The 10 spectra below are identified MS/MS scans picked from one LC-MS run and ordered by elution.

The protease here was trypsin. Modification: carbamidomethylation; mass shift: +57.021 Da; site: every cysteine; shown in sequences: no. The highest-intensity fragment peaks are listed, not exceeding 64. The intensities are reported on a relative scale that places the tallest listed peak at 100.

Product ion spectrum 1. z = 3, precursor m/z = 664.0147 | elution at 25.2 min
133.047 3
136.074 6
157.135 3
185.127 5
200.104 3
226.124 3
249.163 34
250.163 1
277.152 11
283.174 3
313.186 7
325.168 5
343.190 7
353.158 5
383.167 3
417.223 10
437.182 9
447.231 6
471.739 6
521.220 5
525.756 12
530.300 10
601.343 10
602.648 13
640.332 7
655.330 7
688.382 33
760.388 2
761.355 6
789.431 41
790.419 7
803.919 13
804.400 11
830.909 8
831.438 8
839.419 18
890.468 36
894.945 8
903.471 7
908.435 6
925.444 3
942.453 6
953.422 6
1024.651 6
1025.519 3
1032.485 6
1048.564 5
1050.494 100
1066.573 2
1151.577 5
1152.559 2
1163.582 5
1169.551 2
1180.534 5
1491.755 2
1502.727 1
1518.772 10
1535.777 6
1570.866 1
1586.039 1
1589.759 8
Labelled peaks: a2 at 157.135, b2 at 185.127, internal-AAG at 200.104, y4²⁺ at 250.163, b3 at 313.186, y8²⁺ at 471.739, y17³⁺ at 602.648, y18³⁺ at 640.332, y15²⁺ at 803.919, y16-NH3²⁺ at 830.909, y16²⁺ at 839.419, y17-NH3²⁺ at 894.945, y17²⁺ at 903.471, b18²⁺ at 908.435, y8-NH3 at 925.444, y8 at 942.453, b11 at 1048.564, y10-NH3 at 1151.577, b15 at 1491.755, y14-NH3 at 1518.772, y14 at 1535.777, y15-NH3 at 1589.759
Match: ALQAAGPGRPEGAWERPAR - 0.90

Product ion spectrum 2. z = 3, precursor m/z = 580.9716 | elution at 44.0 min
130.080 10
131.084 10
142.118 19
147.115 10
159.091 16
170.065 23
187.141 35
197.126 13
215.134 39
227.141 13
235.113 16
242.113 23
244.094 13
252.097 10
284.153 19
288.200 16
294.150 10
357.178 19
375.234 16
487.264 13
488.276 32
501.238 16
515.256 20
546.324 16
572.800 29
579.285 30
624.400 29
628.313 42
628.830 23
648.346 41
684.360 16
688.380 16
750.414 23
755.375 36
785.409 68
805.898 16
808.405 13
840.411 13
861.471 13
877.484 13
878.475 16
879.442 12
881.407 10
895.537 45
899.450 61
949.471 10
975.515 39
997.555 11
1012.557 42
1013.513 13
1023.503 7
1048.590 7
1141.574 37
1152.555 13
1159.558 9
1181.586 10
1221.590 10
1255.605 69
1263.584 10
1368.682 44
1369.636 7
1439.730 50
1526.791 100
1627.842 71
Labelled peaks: a2 at 187.141, b2-H2O at 197.126, b2 at 215.134, internal-NE at 244.094, b3-H2O at 284.153, y2 at 288.200, internal-INE at 357.178, y3 at 375.234, y10²⁺ at 628.313, y5 at 648.346, y13-NH3²⁺ at 755.375, y6 at 785.409, y14-NH3²⁺ at 805.898, y7-H2O at 881.407, y7 at 899.450, y8 at 1012.557, y9 at 1141.574, y10 at 1255.605, y11 at 1368.682, y12 at 1439.730, y13 at 1526.791, y14 at 1627.842
Match: LTSAINELNHCLSLR - 0.99

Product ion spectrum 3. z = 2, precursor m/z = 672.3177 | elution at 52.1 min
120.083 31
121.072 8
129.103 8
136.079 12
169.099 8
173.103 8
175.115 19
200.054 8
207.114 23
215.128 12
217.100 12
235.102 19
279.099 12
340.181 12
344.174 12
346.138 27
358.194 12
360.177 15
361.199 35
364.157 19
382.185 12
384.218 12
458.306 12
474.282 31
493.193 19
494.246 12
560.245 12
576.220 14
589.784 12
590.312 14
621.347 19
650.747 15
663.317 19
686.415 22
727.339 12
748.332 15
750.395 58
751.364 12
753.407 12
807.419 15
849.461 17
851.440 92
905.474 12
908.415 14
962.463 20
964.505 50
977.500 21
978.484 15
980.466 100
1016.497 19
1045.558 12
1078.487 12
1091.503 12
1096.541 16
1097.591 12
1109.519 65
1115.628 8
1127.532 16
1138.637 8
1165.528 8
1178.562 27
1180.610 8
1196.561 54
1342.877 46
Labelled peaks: Imm-F at 120.083, y1 at 175.115, a2 at 207.114, b2-H2O at 217.100, b2 at 235.102, y2-NH3 at 344.174, b3-H2O at 346.138, y2 at 361.199, b3 at 364.157, y3 at 474.282, b4 at 493.193, b5-H2O at 576.220, y9-H2O²⁺ at 589.784, y4 at 621.347, parent-H2O²⁺ at 663.317, y5 at 750.395, y6 at 851.440, y7-H2O at 962.463, y7 at 980.466, y8-H2O at 1091.503, y8 at 1109.519, y9-H2O at 1178.562, y9 at 1196.561
Match: FSEETEFLWR - 0.90

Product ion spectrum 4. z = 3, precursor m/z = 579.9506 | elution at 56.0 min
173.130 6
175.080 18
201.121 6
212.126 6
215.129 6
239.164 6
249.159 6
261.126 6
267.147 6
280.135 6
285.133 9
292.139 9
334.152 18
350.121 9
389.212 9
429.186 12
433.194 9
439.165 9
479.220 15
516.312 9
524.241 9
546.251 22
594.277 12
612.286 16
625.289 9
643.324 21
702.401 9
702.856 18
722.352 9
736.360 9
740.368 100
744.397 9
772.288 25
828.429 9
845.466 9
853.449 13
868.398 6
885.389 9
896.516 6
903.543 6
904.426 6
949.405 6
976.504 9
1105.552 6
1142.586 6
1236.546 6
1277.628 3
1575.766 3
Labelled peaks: internal-M[Oxidation]I at 261.126, internal-HF at 285.133, b2 at 334.152, internal-YQM[Oxidation] at 439.165, b3-H2O at 479.220, y4 at 546.251, b4 at 625.289, y5 at 643.324, y11²⁺ at 702.856, y6-H2O at 722.352, y6 at 740.368, b5 at 772.288, y7 at 853.449, b6-NH3 at 868.398, b6 at 885.389
Match: FWYQM[Oxidation]ILPPHFDK - 0.99

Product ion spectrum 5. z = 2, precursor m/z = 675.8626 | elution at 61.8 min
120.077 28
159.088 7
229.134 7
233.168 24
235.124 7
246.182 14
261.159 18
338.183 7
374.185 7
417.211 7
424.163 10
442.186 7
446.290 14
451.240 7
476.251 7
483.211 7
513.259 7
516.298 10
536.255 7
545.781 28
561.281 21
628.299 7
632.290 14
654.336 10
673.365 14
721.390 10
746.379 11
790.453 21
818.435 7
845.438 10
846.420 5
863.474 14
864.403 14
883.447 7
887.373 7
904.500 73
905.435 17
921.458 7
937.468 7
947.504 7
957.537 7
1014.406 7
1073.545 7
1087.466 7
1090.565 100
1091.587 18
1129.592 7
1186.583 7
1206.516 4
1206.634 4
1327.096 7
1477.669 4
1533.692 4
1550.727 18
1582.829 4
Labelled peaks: a1 at 120.077, a2 at 233.168, y2 at 246.182, b2 at 261.159, y4 at 446.290, y9²⁺ at 545.781, b4 at 561.281, y7 at 790.453, y8 at 904.500, b7 at 905.435, y9-NH3 at 1073.545, y9 at 1090.565, b10-H2O at 1186.583
Match: FLWNCALSIVK - 0.99

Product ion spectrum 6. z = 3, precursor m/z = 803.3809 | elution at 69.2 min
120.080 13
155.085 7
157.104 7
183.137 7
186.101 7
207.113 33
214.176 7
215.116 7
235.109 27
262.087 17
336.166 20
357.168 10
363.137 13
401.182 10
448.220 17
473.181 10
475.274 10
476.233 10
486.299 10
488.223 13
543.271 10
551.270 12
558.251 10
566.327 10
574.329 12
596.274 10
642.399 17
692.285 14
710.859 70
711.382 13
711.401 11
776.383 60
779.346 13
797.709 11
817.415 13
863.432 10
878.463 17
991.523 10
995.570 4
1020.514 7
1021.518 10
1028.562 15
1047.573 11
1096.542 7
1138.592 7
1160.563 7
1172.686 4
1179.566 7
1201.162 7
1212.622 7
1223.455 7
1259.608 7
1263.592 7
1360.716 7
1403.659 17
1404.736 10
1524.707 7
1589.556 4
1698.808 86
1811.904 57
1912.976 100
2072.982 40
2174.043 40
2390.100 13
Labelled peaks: Imm-F at 120.080, y1-H2O at 157.104, a2 at 207.113, b2 at 235.109, internal-TC at 262.087, internal-TCT at 363.137, y4 at 486.299, y5 at 642.399, b6-H2O at 692.285, y11²⁺ at 710.859, y12²⁺ at 776.383, parent-NH3³⁺ at 797.709, y8 at 1047.573, y11-NH3 at 1403.659, y13 at 1698.808, y14 at 1811.904, y15 at 1912.976, y16 at 2072.982, y17 at 2174.043
Match: SFTCTLFMPFEEFERLPTR - 0.99

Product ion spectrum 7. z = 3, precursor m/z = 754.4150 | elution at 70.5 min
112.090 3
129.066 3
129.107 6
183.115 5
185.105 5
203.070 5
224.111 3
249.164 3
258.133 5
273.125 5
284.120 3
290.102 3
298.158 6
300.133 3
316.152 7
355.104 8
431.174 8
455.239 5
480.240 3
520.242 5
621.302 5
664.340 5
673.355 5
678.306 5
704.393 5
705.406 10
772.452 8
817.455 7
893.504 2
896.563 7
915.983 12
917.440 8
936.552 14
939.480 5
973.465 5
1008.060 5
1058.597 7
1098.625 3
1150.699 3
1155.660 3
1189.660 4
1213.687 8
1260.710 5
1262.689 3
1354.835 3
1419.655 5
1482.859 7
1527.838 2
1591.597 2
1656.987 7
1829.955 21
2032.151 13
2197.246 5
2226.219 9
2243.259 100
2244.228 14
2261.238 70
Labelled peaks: Imm-R-NH3 at 112.090, y2-NH3 at 273.125, y4 at 520.242, y5 at 621.302, y6 at 678.306, y14²⁺ at 772.452, y17²⁺ at 936.552, y18-NH3²⁺ at 1008.060, y19-NH3²⁺ at 1058.597, y15 at 1656.987, y18 at 2032.151, parent at 2261.238
Match: QTCSKLSALLRVLIGTMVDR - 0.90

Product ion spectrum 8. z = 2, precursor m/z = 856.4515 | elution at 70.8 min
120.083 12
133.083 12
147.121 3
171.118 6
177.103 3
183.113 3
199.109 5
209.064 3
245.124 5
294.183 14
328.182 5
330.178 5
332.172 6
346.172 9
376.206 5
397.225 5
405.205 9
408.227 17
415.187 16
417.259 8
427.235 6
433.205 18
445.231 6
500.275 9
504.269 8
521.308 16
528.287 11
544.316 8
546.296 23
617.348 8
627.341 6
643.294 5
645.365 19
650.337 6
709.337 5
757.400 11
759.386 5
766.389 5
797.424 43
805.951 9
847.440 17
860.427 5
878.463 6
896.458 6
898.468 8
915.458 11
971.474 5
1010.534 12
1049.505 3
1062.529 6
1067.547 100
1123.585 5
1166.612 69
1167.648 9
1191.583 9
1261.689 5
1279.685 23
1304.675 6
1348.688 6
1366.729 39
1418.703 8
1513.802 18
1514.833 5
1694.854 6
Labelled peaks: Imm-F at 120.083, a2 at 171.118, b2 at 199.109, internal-PF at 245.124, y2 at 294.183, b3 at 346.172, a4 at 405.205, y3 at 408.227, b4-H2O at 415.187, b4 at 433.205, y4-NH3 at 504.269, y4 at 521.308, b5-H2O at 528.287, internal-PFSLV at 544.316, b5 at 546.296, b6-H2O at 627.341, b6 at 645.365, y5 at 650.337, y13²⁺ at 757.400, y6 at 797.424, y14²⁺ at 805.951, parent-H2O²⁺ at 847.440, y7-H2O at 878.463, y7 at 896.458, b9-NH3 at 898.468, b9 at 915.458, y8 at 1010.534, y9-H2O at 1049.505, b10 at 1062.529, y9 at 1067.547, y10 at 1166.612, b11 at 1191.583, y11-H2O at 1261.689, y11 at 1279.685, b12 at 1304.675, y12-H2O at 1348.688, y12 at 1366.729, b13 at 1418.703, y13 at 1513.802
Match: TPFSLVGNVFELNFK - 0.99

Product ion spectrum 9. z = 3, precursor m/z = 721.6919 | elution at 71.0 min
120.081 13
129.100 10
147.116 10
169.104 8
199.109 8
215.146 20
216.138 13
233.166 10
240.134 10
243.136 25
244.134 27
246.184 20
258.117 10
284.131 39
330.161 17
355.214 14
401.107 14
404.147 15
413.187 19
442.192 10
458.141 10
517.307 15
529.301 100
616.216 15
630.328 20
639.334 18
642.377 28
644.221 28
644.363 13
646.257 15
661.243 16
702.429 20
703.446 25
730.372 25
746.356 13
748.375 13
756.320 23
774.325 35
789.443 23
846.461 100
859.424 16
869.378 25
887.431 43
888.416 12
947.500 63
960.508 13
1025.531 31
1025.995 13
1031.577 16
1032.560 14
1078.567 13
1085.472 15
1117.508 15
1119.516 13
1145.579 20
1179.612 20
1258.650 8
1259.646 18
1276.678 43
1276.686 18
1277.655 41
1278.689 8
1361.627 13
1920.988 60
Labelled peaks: Imm-F at 120.081, y1-H2O at 129.100, y1 at 147.116, internal-PT at 199.109, y2 at 246.184, b2 at 258.117, internal-PAD at 284.131, b3-NH3 at 401.107, internal-CGW at 404.147, b4-NH3 at 458.141, y5 at 529.301, y12-NH3²⁺ at 630.328, y6 at 642.377, b5-NH3 at 644.221, b5 at 661.243, b6-H2O at 756.320, b6 at 774.325, y7 at 789.443, y8 at 846.461, a7 at 859.424, b7-H2O at 869.378, b7 at 887.431, y9 at 947.500, y10 at 1078.567, b9 at 1085.472, y11 at 1179.612, y12-H2O at 1258.650, y12-NH3 at 1259.646, y12 at 1276.678
Match: QECGWLLPTMTGFLPADVK - 0.99

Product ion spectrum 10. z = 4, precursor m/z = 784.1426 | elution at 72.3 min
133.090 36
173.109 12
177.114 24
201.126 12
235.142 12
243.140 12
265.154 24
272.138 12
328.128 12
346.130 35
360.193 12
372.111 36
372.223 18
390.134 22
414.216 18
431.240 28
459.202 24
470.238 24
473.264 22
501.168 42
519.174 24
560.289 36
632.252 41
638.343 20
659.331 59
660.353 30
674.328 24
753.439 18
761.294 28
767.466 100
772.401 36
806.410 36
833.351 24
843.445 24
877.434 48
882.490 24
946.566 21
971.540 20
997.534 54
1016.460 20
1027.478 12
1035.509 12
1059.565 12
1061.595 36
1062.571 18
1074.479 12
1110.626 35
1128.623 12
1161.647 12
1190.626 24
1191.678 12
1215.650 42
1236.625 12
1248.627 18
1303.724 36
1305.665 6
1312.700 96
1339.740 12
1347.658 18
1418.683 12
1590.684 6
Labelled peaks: y3-NH3 at 272.138, internal-ESE at 346.130, y4 at 360.193, b3-H2O at 372.111, b3 at 390.134, y5-NH3 at 414.216, y5 at 431.240, internal-ESEL at 459.202, internal-PPFQ at 470.238, b4-H2O at 501.168, b4 at 519.174, y6 at 560.289, b5 at 632.252, y7 at 659.331, b6 at 761.294, y8 at 772.401, y9 at 843.445, y10 at 971.540, b9 at 1016.460, y21²⁺ at 1059.565, y12 at 1215.650, y13 at 1312.700
Match: [Acetyl]-MESELEALAPRPASPAEPPFQALVEAAGGR - 0.90